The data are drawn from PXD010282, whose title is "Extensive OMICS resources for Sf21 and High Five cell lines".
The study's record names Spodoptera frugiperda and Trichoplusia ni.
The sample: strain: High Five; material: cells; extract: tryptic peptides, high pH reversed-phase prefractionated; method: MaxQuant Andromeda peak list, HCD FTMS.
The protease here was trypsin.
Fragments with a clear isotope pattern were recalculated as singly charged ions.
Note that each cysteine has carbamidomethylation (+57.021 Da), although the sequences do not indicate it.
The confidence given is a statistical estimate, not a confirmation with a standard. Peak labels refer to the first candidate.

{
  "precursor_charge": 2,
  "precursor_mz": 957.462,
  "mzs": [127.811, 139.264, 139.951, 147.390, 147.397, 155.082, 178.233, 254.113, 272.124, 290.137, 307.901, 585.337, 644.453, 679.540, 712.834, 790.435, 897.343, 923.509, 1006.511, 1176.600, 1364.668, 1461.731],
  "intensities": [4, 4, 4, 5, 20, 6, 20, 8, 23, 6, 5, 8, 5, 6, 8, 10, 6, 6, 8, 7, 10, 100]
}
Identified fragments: 790.435 y8 | 1006.511 y10 +TD | 1176.600 y12 +GL | 1364.668 y14 +GM | 1461.731 y15 +P | 290.137 b3 +TST | 272.124 b3-18 | 155.082 int(PG)
Best match: TSTYPGMGLTDLGTSDLGK
Match confidence: 0.90
Explained intensity: 61% | Neutral mass: 1912.909 Da | Residues the ladder does not order: T1-T3, G6-M7, G8-L9, T10-D11, L12-K19